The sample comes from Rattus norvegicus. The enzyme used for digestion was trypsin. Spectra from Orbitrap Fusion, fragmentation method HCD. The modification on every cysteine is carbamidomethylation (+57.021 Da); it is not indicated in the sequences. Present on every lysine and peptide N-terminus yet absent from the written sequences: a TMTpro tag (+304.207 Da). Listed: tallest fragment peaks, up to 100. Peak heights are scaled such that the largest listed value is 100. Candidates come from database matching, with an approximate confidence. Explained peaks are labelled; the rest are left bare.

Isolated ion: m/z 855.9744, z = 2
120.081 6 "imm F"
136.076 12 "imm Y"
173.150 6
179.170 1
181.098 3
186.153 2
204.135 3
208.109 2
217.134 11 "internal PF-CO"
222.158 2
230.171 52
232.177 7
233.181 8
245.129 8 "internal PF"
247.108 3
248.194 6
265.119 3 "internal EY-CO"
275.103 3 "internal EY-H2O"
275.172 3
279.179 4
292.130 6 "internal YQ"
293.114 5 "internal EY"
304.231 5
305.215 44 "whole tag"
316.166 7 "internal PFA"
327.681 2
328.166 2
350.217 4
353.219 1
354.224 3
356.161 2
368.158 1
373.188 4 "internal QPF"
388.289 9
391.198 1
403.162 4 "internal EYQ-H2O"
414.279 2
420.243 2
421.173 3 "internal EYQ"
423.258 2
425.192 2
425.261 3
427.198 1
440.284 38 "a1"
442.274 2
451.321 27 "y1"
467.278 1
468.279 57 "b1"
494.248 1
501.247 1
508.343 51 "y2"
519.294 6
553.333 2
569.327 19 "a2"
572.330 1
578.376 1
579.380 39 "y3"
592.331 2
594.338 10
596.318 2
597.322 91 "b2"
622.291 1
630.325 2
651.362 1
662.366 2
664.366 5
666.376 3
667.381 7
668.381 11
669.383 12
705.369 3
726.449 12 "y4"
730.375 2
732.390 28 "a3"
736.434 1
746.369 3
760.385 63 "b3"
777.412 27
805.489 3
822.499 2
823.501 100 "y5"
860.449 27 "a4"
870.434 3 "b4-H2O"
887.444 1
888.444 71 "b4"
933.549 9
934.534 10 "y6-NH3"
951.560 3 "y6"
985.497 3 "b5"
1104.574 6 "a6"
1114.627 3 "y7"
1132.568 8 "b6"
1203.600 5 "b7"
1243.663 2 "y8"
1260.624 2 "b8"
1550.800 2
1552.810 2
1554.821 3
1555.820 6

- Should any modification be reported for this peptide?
  No modification to report.

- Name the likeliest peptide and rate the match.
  {"YEYQPFAGK": 0.99}

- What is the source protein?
  WD repeat-containing protein 1 (Wdr1, Q5RKI0), residues 96 to 104.

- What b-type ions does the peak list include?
  b1, b2, b3, b4, b5, b6, b7 and b8.

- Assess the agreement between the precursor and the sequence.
  theoretical_mz=855.9710; error=+4.0 ppm.

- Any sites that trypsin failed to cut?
  Zero missed sites.